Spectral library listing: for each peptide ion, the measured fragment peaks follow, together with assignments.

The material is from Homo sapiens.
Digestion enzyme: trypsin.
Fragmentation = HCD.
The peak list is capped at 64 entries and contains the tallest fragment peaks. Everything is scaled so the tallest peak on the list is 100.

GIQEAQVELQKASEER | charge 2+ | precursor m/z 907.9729
110.07 16
129.10 46
132.08 13
143.12 18 a(2)
171.11 12 b(2)
175.12 34 y(1)
226.08 11
226.12 9
228.13 6 internal QV
243.11 63
258.11 15 internal QE
299.17 21 b(3)
304.16 9 y(2)
325.15 6
329.14 9 internal QEA
342.18 37
374.25 13
396.18 10
413.21 30
428.21 11 b(4)
471.25 5 a(5)
499.25 10 b(5)
520.23 11 y(4)
526.30 8
588.31 10
591.27 16 y(5)
627.30 5 b(6)
636.34 6
658.84 5 y(11) 2+
694.36 12 y(12) 2+
719.36 14 y(6)
726.37 6 b(7)
758.88 9 y(13) 2+
772.36 5
814.39 14 y(14)-NH3 2+
822.91 15 y(14) 2+
847.42 18 y(7)
867.88 9
898.95 12 p-H2O 2+
899.45 15 p-NH3 2+
948.46 5
950.50 8
960.51 22 y(8)
1023.99 8
1061.54 5
1067.50 11
1089.55 48 y(9)
1158.59 8
1175.61 100
1188.62 37 y(10)
1194.08 7
1206.59 5
1272.63 8
1277.63 5
1289.65 51
1299.65 8 y(11)-NH3
1316.67 31 y(11)
1387.71 27 y(12)
1402.74 26
1456.74 5
1458.67 7
1473.77 30
1516.75 17 y(13)
1572.84 12
Estimated confidence: almost certain

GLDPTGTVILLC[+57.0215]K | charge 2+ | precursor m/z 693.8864
110.07 56
120.08 51
129.10 100 y(1)-H2O
136.08 65
143.12 81 a(2)
171.11 60 b(2)
201.12 22
211.14 17
213.09 14
213.16 10
215.14 11
286.14 14 b(3)
307.14 35 y(2)
310.16 10
314.13 7 internal DPT
324.23 10
393.14 6
420.23 15 y(3)
438.23 5
456.25 8 internal PTGTV
475.76 10
533.31 16 y(4)
542.81 9
551.32 11 y(10) 2+
551.82 40
570.33 7
646.40 16 y(5)
686.37 6
723.38 7
736.40 5
736.88 5
745.46 7 y(6)
746.47 9
847.51 7
851.44 16
853.46 4
858.94 4
883.40 9
900.98 9
903.53 20 y(8)
904.53 38
949.51 9
950.51 22
1004.58 14 y(9)
1005.58 27
1011.47 7
1015.57 6
1029.04 13
1101.63 13 y(10)
1102.64 31
1174.53 7
1175.63 4
1217.67 8
Estimated confidence: almost certain

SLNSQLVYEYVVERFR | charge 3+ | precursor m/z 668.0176
110.07 28
120.08 64 immonium F
129.10 39
136.08 30 immonium Y
173.13 100 a(2)
175.12 27 y(1)
201.12 30 b(2)
202.08 6 internal NS
213.16 6 internal LV
215.14 6
216.10 7 internal SQ
237.12 8
312.13 3 internal NSQ-H2O
315.17 4 b(3)
329.18 3 internal SQL
330.14 6 internal NSQ
359.03 4
393.18 3
443.23 4 internal LNSQ
456.18 4 internal YEY
464.21 6
475.24 7
478.29 5 y(3)
484.77 8 y(7) 2+
515.32 3
519.29 3
546.28 15
580.30 2
589.33 5
597.30 2
630.82 19 y(9) 2+
648.33 11
680.36 27 y(10) 2+
693.35 31
736.90 40 y(11) 2+
768.89 12
777.42 8
792.41 21 y(12)-NH3 2+
800.93 18 y(12) 2+
807.44 12
844.44 38 y(13) 2+
892.95 19 y(14)-NH3 2+
901.46 80 y(14) 2+
912.35 6
923.46 5
939.48 5
951.51 6 y(7)-NH3
1000.56 4
1042.51 3
1080.54 8 y(8)-NH3
1094.58 9
1124.55 1
1144.61 2
1170.62 3
1173.16 1
1241.66 6
1243.61 9 y(9)-NH3
1260.64 7 y(9)
1301.68 3
1342.67 4 y(10)-NH3
1354.75 2
1359.70 3 y(10)
1536.78 2
1537.79 2
Estimated confidence: almost certain